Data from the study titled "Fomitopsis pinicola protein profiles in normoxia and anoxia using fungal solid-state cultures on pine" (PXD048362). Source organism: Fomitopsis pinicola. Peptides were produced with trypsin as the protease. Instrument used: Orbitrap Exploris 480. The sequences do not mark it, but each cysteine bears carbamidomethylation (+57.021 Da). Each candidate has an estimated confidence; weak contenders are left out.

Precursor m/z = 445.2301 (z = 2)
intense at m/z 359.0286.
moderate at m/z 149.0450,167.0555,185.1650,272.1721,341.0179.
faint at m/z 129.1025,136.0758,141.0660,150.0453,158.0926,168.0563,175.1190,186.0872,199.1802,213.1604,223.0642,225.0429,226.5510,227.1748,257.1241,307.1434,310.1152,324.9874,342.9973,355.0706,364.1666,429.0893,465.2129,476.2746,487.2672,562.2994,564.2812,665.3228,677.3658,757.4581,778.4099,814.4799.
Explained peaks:
mz,ion
175.1190,y1 +R
272.1721,y2 +P
186.0872,b2 +NA
257.1241,b3 +A
158.0926,a2
First choice: NAAVFDPR (prob. 90%)
Formula: C39H60N12O12
Precursor error: +0.3 ppm